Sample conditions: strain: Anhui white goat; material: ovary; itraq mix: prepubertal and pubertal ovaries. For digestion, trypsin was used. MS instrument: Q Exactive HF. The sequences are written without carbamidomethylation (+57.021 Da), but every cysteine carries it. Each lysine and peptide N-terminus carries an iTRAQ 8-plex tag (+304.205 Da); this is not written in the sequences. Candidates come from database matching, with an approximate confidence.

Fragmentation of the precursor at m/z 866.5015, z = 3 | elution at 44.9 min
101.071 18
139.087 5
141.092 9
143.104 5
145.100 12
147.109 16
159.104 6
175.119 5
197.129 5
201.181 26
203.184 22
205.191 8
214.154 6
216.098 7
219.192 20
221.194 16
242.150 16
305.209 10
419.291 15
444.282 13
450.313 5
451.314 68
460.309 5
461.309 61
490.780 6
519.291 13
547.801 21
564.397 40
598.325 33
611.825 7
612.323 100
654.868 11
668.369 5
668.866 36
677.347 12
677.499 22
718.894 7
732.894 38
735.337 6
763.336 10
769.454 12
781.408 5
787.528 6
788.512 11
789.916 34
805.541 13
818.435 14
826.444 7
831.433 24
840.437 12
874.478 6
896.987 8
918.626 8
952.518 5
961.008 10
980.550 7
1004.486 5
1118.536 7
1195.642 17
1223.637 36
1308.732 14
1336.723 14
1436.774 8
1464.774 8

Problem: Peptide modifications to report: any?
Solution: No.

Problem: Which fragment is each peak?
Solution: 451.314 y_1 | 564.397 y_2 | 805.541 y_4 | 918.626 y_5 | 461.309 b_1 | 769.454 b_5 | 980.550 b_8 | 490.780 b_8(2+) | 519.291 b_9(2+) | 547.801 b_10(2+) | 1223.637 b_11 | 612.323 b_11(2+) | 1336.723 b_12 | 668.866 b_12(2+) | 1464.774 b_13 | 732.894 b_13(2+) | 789.916 b_14(2+) | 840.437 b_15(2+) | 896.987 b_16(2+) | 961.008 b_17(2+) | 787.528 y_4-H2O | 788.512 y_4-NH3 | 781.408 b_14-NH3(2+) | 831.433 b_15-H2O(2+) | 1195.642 a_11 | 1308.732 a_12 | 214.154 internal LQ-CO | 216.098 internal NT | 242.150 internal LQ | 101.071 imm. Q | 305.209 cleaved tag

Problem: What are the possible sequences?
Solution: RPPGGPGGGGELQNTLQLIK 99%

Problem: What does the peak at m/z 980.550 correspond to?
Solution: The peak at m/z 980.550 is the ion b_8, which here means the first 8 residues (RPPGGPGG), charge 1+.

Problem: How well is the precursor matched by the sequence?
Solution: Expected m/z 866.5043; deviation -3.2 ppm.

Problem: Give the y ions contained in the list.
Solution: y1, y2, y4 and y5.